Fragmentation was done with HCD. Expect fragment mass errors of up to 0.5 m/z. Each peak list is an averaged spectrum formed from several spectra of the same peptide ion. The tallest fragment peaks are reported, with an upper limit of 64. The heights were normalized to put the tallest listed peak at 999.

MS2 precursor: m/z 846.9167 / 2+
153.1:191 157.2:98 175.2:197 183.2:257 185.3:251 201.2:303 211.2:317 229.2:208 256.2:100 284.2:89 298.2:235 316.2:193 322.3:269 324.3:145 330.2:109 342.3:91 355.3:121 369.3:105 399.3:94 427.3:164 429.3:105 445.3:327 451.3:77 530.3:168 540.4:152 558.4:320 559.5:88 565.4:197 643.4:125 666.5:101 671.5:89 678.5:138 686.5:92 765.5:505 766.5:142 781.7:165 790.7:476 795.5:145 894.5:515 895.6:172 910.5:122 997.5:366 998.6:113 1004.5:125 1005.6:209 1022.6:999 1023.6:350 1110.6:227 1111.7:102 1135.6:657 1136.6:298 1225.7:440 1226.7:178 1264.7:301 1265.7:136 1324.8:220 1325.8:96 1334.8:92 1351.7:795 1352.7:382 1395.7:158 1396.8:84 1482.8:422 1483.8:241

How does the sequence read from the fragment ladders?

Precursor neutral mass is 1691.819 Da (m/z 846.9167, charge state 2+).

The y series is read from the C-terminus and starts from water plus a proton (19.018):
y1 175.2: +156.2 = R
y2 322.3: +147.1 = F
y3 451.3: +129.0 = E
y4 565.4: +114.1 = N
y5 678.5: +113.1 = L/I
y6 765.5: +87.0 = S
y7 894.5: +129.0 = E
y8 1022.6: +128.1 = K/Q
y9 1135.6: +113.0 = L/I
y10 1264.7: +129.1 = E
y11 1351.7: +87.0 = S
y12 1482.8: +131.1 = M
Between the last y ion and the whole peptide (MH+): 210.0 = a gap, perhaps L/I + P

b series read N-terminus first; origin at a proton (1.007):
b2 211.2: +210.2 = a gap, perhaps L/I + P
b3 342.3: +131.1 = M
b4 429.3: +87.0 = S
b5 558.4: +129.1 = E
b6 671.5: +113.1 = L/I

The steps fix [gap 210.2]MSEL(K/Q)ESLNEFR, where a mass stands for residues that they leave open. Each L may be isoleucine.

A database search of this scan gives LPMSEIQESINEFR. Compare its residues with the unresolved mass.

210.2: LP, 210.137 by calculation
The whole peptide comes to 1691.819 Da, against 1691.819 measured.

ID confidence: 0.99
Peak assignments: 175.2 = y1, 322.3 = y2, 451.3 = y3, 565.4 = y4, 678.5 = y5, 765.5 = y6, 894.5 = y7, 1022.6 = y8, 1135.6 = y9, 1264.7 = y10, 1351.7 = y11, 1482.8 = y12, 790.7 = y13++, 211.2 = b2, 342.3 = b3, 429.3 = b4, 558.4 = b5, 671.5 = b6, 157.2 = y1-H2O, 1004.5 = y8-H2O, 1005.6 = y8-NH3, 324.3 = b3-H2O, 540.4 = b5-H2O, 910.5 = b8-H2O, 997.5 = b9-H2O, 1110.6 = b10-H2O, 1225.7 = b11-NH3, 183.2 = a2, 530.3 = a5, 643.4 = a6, 559.5 = b5 iso1, 766.5 = y6 iso1, 895.6 = y7 iso1, 1023.6 = y8 iso1, 1136.6 = y9 iso1, 1226.7 = b11-NH3 iso1, 1265.7 = y10 iso1, 1352.7 = y11 iso1, 1483.8 = y12 iso1